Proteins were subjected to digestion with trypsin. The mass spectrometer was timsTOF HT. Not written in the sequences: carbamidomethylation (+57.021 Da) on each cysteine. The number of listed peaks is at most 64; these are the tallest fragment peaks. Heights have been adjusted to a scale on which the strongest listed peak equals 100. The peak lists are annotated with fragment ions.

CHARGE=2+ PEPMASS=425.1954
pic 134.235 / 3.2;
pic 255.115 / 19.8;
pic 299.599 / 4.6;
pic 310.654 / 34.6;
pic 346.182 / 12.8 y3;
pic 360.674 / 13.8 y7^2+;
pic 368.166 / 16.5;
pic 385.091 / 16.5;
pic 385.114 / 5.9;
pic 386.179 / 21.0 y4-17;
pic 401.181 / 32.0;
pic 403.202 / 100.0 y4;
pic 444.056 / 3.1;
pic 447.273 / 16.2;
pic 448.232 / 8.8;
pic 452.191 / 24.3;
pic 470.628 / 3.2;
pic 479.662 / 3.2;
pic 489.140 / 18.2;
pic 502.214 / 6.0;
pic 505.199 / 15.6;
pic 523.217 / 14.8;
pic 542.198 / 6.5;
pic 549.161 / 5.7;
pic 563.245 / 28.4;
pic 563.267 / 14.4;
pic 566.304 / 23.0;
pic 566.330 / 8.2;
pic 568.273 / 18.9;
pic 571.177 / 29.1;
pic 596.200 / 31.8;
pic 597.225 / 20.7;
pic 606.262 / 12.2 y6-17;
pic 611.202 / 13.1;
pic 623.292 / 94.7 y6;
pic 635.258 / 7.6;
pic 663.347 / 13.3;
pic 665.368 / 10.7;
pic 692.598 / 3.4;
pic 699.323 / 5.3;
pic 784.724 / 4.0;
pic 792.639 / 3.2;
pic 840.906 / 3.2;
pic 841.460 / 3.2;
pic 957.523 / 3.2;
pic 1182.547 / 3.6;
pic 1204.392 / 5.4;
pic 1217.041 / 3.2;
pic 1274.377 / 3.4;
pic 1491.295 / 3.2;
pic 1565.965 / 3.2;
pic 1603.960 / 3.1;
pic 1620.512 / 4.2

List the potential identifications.
EPGYGNGR [0.95]

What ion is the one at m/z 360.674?
mz=360.674; ion=y7^2+; description=the last 7 residues (PGYGNGR), charge 2+